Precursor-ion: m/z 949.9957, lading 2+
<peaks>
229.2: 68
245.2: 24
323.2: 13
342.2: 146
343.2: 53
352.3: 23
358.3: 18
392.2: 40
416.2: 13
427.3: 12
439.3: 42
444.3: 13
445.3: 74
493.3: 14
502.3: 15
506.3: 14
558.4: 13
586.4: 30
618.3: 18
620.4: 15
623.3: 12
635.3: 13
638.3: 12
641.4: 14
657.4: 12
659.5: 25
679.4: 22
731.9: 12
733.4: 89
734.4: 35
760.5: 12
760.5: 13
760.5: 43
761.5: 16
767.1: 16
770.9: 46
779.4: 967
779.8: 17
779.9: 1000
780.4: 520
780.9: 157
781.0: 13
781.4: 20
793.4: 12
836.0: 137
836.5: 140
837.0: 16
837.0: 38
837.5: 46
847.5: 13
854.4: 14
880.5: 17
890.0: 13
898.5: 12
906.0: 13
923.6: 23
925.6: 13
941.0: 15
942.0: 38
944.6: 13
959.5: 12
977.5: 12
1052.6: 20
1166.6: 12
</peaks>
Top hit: DLLPFFNEYTTIANLK (0.99)
Modifications: none
Molecular formula: C90H135N19O26
Calculated monoisotopic mass: 1897.9826 Da
Precursor error: -3.0 ppm
Source protein: Vacuolar membrane protein PEP3 (PEP3, P27801)
Residues: 760-775
Protein's organism: Saccharomyces cerevisiae
Neutral mass: 1897.977 Da
Peaks accounted for:
b2: 229.2
b3: 342.2
b4: 439.3
y4: 445.3
b5: 586.4
y6: 659.5
b6: 733.4
b6 M+1: 734.4
y7: 760.5
y7 M+1: 761.5
y13²⁺: 779.4
y14²⁺: 836.0
y8: 923.6
y9: 1052.6

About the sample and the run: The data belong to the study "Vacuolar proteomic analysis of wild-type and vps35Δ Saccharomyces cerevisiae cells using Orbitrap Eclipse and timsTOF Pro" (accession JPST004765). Taxon: Saccharomyces cerevisiae. Vacuoles isolated from stationary-phase yeast cells; label-free LC-MS/MS acquired on Orbitrap Eclipse and timsTOF Pro for cross-validation. Conditions of this sample: strain: BY4741; material: isolated vacuoles; genotype: vps35 deletion; time: stationary phase. Protease for the digest: trypsin. The fragment scans are low resolution (about ±0.5 m/z).